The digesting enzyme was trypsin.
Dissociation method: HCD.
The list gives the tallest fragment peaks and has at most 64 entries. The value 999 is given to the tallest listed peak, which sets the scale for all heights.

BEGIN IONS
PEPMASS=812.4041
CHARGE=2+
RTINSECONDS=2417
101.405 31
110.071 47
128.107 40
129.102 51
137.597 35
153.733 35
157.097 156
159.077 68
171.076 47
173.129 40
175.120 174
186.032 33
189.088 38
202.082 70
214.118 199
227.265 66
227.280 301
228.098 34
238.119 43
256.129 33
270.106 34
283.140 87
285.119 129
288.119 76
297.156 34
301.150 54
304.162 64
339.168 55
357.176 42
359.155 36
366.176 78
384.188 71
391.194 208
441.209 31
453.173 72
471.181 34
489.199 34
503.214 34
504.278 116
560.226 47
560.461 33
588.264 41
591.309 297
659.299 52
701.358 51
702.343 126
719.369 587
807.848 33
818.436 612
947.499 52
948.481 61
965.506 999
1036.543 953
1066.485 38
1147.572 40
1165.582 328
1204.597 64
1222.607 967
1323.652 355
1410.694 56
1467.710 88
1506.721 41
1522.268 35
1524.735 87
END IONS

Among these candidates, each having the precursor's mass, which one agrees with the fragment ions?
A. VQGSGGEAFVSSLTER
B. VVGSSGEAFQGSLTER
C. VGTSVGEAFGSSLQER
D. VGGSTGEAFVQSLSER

Candidate D, VGGSTGEAFVQSLSER. Matched b and y ions by option: 3 for A, 3 for B, 7 for C and 20 for D.

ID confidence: high
Annotation: a(2) (129.10) | b(2) (157.10) | int TG (159.08) | int ST-H2O (171.08) | y(1) (175.12) | int ST (189.09) | int GGS (202.08) | b(3) (214.12) | int TGE-H2O (270.11) | b(4)-H2O (283.14) | int TGE (288.12) | b(4) (301.15) | y(2) (304.16) | int TGEA (359.16) | b(5)-H2O (384.19) | y(3) (391.19) | b(6)-H2O (441.21) | y(4) (504.28) | b(7) (588.26) | y(5) (591.31) | b(8) (659.30) | y(6)-H2O (701.36) | y(6)-NH3 (702.34) | y(6) (719.37) | y(7) (818.44) | y(8)-H2O (947.50) | y(8)-NH3 (948.48) | y(8) (965.51) | y(9) (1036.54) | y(10)-H2O (1147.57) | y(10) (1165.58) | y(11)-H2O (1204.60) | y(11) (1222.61) | y(12) (1323.65) | y(13) (1410.69) | y(14) (1467.71) | y(15)-H2O (1506.72) | y(15) (1524.74)